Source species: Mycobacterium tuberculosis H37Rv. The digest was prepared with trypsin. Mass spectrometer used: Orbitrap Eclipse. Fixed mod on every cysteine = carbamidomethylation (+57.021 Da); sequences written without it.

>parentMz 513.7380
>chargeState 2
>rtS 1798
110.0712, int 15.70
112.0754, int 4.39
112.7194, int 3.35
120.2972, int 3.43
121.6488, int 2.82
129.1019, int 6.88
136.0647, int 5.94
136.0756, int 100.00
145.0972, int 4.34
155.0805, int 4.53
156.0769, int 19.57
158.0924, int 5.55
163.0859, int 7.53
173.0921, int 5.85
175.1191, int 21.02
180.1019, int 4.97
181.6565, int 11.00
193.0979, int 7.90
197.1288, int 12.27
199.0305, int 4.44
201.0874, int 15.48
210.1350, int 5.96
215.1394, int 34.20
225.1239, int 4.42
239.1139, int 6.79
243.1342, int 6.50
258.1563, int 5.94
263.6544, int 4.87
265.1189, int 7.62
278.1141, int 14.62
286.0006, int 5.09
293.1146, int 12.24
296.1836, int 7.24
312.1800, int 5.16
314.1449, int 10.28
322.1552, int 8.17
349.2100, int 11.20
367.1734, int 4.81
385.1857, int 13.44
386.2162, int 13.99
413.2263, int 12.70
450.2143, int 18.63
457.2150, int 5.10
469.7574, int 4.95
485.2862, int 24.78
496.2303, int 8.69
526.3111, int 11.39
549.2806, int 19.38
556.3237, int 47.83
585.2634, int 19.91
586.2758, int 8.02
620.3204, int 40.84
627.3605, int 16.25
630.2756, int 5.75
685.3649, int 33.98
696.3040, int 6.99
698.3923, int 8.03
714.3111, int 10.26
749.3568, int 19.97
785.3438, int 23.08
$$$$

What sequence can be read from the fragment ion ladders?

The precursor has m/z 513.7380 and charge 2+, which gives a neutral mass of 1025.461 Da.

Here is the y series, read from the C-terminus and starting from water plus a proton (19.018):
y1 175.1191: +156.1013 = R
y2 322.1552: +147.0361 = M(+15.99)
y3 450.2143: +128.0591 = Q
y4 549.2806: +99.0663 = V
y5 620.3204: +71.0398 = A
y6 749.3568: +129.0364 = E
From the last y ion to the whole peptide (MH+): 277.11 = possibly N + Y

Combined: [277.11 Da]EAVQM[Oxidation]R. These steps give only the mass of each gap.

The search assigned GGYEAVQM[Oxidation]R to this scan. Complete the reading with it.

GGY accounts for the 277.11 gap (calc. 277.106).
The whole peptide comes to 1025.460 Da, against 1025.461 measured.

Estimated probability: 99%
Ion assignments: 136.0756 Y immonium; 556.3237 y5-CH4SO; 620.3204 y5; 685.3649 y6-CH4SO; 485.2862 y4-CH4SO; 175.1191 y1; 749.3568 y6; 549.2806 y4; 450.2143 y3; 278.1141 b3; 386.2162 y3-CH4SO; 322.1552 y2; 258.1563 y2-CH4SO; 158.0924 y1-NH3
Likely co-fragmented peptide: ELAEAEAGTH (2+), giving 156.0769 y1; 243.1342 b2; 314.1449 y3; 385.1857 y4; 585.2634 y6; 714.3111 y7; 785.3438 y8